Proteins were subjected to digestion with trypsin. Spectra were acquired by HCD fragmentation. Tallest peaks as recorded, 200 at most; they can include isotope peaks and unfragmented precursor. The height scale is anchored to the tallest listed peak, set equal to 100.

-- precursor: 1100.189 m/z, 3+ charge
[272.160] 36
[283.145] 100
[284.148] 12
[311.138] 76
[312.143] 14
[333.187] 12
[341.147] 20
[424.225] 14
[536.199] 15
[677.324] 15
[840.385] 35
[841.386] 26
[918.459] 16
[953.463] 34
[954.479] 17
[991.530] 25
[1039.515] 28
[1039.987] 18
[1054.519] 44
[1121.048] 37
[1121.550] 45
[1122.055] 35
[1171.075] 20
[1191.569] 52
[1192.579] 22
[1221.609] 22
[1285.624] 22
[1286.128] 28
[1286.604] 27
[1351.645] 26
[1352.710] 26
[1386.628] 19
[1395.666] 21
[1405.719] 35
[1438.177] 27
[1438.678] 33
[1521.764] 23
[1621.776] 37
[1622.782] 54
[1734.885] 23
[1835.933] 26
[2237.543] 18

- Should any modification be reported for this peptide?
  Nope.

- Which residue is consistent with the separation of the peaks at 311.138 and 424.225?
  Delta = 113.087; match: leucine or isoleucine (L/I) (residue mass 113.084).

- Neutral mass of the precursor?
  By the relation M = (m/z − 1.00728) × 3, M is 3297.545 Da.

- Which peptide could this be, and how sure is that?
  YFISSMETVYNQTITDTLHTIYNTESAR (0.99)

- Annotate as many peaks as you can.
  {"283.145": "a2", "284.148": "a2 13C", "311.138": "b2", "312.143": "b2 13C", "333.187": "y3", "424.225": "b3", "677.324": "y6", "840.385": "y7", "841.386": "y7 13C", "918.459": "y16^2", "953.463": "y8", "1039.515": "y18^2", "1054.519": "y9", "1121.048": "y19^2", "1121.550": "y19^2 13C", "1122.055": "y19^2 13C2", "1191.569": "y10", "1192.579": "y10 13C", "1285.624": "y22^2", "1286.128": "y22^2 13C", "1405.719": "y12", "1438.177": "y25^2", "1438.678": "y25^2 13C", "1621.776": "y14", "1622.782": "y14 13C", "1734.885": "y15", "1835.933": "y16"}

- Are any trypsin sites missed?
  There are none.

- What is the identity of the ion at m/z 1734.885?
  The annotation at m/z 1734.885 is y15, which stands for the last 15 residues (ITDTLHTIYNTESAR), charge 1+.